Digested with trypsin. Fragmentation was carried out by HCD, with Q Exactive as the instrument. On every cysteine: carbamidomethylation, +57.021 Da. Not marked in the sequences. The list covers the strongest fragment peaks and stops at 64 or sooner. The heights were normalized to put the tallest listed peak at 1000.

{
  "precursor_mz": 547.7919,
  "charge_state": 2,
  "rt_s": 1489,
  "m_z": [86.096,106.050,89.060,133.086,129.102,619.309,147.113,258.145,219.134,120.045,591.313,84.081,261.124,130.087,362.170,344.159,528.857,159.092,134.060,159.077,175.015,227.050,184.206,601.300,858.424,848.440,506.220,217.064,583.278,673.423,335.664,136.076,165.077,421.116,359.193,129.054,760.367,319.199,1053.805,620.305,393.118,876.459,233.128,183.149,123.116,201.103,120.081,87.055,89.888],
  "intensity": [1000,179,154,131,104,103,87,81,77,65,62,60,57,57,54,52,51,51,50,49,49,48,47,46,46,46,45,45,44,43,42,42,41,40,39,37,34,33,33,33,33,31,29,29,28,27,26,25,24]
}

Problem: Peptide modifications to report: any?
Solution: No.

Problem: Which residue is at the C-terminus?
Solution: Residue: serine (S).

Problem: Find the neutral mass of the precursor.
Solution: 1093.569 Da, found by subtracting 1.00728 from the m/z and multiplying the difference by 2.

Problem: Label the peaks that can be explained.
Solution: y1+ (106.050) | y2+ (219.134) | b2+ (159.077) | b3+ (258.145) | b6+ (619.309) | b6-H2O+ (601.300) | a6+ (591.313) | internal PY-CO (233.128) | internal PY (261.124) | internal PYT-H2O (344.159) | internal TSGL (359.193) | internal PYT (362.170) | imm L/I (86.096) | imm Y (136.076)

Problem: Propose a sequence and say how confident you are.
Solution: TGVPYTSGLIS
Certainty: 0.99

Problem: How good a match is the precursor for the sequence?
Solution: The calculated value is m/z 547.7900, and the resulting error is +3.4 ppm.

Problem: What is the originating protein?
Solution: Probable pectinesterase/pectinesterase inhibitor 7 (PME7, Q9SRX4, Arabidopsis thaliana), residues 569 to 579 (shared; other genes: 3).